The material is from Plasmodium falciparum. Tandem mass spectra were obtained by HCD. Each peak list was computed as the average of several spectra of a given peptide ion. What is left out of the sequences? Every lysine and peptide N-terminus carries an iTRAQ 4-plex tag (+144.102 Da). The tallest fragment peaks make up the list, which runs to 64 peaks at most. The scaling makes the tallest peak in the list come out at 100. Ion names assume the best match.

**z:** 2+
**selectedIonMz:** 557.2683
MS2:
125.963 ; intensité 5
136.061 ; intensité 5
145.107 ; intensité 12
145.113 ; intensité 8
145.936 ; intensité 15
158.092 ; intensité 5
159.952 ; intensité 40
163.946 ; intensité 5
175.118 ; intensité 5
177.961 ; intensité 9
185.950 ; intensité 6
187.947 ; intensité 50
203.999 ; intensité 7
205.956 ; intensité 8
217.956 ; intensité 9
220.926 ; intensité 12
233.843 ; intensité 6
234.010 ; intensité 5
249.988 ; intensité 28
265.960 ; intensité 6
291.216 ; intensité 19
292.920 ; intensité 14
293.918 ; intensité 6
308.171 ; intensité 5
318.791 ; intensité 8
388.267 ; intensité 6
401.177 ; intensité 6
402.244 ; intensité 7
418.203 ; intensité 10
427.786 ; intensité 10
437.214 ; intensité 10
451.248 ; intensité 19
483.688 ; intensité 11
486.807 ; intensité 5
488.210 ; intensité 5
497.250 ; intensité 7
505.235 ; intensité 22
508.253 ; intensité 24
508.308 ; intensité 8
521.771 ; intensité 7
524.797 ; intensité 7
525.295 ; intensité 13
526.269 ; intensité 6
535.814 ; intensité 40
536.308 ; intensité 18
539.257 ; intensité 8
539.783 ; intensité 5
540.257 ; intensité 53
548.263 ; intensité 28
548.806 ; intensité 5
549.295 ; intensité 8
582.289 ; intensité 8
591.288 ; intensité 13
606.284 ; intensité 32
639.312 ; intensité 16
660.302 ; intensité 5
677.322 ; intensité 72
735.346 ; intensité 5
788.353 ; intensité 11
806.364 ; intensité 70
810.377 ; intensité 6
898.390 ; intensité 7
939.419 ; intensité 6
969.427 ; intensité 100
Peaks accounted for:
145.107 tag ion
158.092 y1-NH3
175.118 y1
308.171 b1
401.177 y4-NH3
418.203 y4
437.214 b2
488.210 y5-NH3
505.235 y5
508.253 b3
548.263 parent-H2O++
591.288 b4-H2O
606.284 y6
660.302 y7-NH3
677.322 y7
735.346 b6-H2O
788.353 y8-H2O
806.364 y8
810.377 b7
939.419 b8
Peptide call: YEATSGGER (confidence 0.99)
PTMs: only the fixed ones; Calculated monoisotopic mass: 1112.5220 Da; Cleavages seen: 7 of 8; Residues whose order the peaks leave open: none